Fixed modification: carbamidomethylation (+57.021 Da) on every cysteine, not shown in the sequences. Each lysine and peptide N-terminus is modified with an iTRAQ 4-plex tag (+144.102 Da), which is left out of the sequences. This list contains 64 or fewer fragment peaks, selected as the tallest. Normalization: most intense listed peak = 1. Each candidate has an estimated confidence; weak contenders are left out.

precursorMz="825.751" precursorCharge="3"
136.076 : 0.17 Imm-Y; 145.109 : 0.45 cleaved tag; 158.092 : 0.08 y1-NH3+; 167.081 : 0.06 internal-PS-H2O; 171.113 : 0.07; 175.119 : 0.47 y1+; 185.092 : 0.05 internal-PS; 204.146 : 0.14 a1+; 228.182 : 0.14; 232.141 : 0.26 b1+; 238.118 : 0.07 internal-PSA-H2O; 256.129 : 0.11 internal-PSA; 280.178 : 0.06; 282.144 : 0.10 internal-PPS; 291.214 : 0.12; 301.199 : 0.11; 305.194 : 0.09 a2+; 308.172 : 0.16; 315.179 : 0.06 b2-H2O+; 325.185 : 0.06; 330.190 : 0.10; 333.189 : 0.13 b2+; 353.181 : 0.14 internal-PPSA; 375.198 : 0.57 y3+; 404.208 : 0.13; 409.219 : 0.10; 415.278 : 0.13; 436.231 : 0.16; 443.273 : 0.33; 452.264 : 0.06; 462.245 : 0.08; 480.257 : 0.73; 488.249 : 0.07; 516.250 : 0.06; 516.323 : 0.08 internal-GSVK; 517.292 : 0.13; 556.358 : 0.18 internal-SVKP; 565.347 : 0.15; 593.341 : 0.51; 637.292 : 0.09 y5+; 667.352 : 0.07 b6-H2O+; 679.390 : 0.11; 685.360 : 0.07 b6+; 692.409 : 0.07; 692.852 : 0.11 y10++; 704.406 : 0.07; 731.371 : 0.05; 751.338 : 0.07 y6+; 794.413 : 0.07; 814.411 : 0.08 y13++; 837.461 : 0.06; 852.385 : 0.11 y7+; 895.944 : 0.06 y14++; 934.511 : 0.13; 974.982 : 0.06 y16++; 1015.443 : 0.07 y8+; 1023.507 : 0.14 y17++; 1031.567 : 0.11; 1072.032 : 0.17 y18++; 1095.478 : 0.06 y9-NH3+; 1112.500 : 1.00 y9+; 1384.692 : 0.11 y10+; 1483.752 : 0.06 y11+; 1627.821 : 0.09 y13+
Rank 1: STPPSAYGSVKPYTNFDAER
Est. probability: 0.99
Elemental formula: C105[13C]6H167N27[15N]2O35
Calculated mass: 2474.2321 Da
Source protein: Annexin A2 (Anxa2, P07356)
Residues: 18-37
Termini: one end was not made by the enzyme
Stretches of unproven order: S5-A6, G8-S9, F16-D17, A18-E19

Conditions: The sample was prepared from Mus musculus. Recorded for this sample: material: sperm; itraq mix: Cmtm4 knockout and wild type. Proteolysis was carried out with trypsin. Tandem mass spectra were obtained on Q Exactive.